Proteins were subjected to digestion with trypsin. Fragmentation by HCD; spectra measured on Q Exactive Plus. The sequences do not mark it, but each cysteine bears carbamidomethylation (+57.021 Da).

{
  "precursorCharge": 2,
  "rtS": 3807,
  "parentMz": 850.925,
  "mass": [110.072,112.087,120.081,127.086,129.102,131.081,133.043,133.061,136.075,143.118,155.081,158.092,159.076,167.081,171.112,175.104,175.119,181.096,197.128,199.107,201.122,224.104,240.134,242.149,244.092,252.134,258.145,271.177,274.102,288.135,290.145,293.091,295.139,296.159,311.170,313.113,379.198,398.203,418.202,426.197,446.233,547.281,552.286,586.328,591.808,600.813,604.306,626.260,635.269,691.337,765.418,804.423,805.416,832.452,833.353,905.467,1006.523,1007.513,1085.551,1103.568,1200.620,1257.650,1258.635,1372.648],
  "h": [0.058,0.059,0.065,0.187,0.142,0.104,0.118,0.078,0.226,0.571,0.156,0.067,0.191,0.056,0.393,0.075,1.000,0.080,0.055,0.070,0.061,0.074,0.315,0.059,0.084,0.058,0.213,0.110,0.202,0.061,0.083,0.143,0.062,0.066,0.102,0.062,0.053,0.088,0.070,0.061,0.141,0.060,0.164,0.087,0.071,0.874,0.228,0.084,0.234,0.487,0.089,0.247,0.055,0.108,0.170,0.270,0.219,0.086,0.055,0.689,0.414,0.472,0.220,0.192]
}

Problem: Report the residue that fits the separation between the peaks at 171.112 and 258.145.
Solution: Difference 87.033, in line with serine (S) (residue mass 87.032).

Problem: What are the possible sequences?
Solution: GISADGPPTTLSGTGVDR, high

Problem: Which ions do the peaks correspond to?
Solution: 112.087 -> imm(R-NH3) | 127.086 -> int(GP-CO) | 131.081 -> int(SA-CO) | 143.118 -> a2 | 155.081 -> int(GP) | 158.092 -> y1-NH3 | 159.076 -> int(SA) | 171.112 -> b2 | 175.119 -> y1 | 181.096 -> int(PT-H2O) | 199.107 -> int(PT) | 201.122 -> int(IS) | 240.134 -> b3-H2O | 244.092 -> int(ADG) | 252.134 -> int(GPP) | 258.145 -> b3 | 274.102 -> int(SAD) | 290.145 -> y2 | 296.159 -> int(PPT) | 311.170 -> b4-H2O | 426.197 -> b5-H2O | 446.233 -> y4 | 547.281 -> y5 | 552.286 -> y11^2+ | 591.808 -> y12-H2O^2+ | 600.813 -> y12^2+ | 604.306 -> y6 | 691.337 -> y7 | 804.423 -> y8 | 905.467 -> y9 | 1006.523 -> y10 | 1085.551 -> y11-H2O | 1103.568 -> y11 | 1200.620 -> y12 | 1257.650 -> y13

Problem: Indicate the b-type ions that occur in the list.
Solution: b2 and b3.

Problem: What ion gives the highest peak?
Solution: The peak at m/z 175.119 comes from y1, that is, the last residue (R), charge 1+.

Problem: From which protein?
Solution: Protein TOC75-3, chloroplastic (TOC75-3, Q9STE8), residues 609 to 626; number of other genes with the same peptide: 4.